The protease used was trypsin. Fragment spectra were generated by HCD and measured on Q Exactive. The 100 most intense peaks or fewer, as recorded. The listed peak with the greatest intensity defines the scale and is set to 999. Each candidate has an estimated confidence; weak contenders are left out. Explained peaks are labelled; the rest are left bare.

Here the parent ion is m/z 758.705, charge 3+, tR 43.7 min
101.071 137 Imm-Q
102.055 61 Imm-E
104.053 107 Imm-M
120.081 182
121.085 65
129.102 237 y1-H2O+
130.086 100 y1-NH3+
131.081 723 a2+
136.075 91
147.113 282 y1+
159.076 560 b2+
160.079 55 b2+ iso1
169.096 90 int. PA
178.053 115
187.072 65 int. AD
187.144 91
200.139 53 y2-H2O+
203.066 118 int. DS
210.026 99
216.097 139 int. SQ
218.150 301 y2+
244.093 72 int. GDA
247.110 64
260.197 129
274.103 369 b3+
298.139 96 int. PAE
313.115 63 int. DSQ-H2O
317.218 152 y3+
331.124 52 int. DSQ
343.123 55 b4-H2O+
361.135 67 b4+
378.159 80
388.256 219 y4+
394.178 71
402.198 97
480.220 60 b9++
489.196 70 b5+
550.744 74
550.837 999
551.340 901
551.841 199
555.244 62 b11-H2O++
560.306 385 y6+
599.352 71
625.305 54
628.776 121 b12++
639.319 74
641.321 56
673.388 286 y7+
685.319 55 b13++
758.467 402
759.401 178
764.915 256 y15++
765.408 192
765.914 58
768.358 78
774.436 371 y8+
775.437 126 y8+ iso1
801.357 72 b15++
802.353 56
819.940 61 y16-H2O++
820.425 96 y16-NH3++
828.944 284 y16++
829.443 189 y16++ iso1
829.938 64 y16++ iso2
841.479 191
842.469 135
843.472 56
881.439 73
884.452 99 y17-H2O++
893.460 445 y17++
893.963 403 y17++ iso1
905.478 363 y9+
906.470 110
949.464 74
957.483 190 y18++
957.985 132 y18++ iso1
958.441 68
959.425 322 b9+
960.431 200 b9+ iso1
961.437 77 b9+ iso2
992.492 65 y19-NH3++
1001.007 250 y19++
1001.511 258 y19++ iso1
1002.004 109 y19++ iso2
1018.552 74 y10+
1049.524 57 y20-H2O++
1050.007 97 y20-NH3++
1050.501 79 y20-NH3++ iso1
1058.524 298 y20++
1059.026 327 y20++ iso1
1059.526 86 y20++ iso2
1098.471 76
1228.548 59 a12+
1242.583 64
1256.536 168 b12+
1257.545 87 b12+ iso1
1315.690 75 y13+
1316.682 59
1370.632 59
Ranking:
1) SADSQEQGRPAEIMTIGDAVAK, firm
Mods: none
Chemical formula: C93H156N28O36S
Explained intensity: 67%
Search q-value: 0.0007
Measured neutral mass: 2273.093 Da
Order not shown by the fragments: S1-A2, G8-R9, P10-E12, G17-D18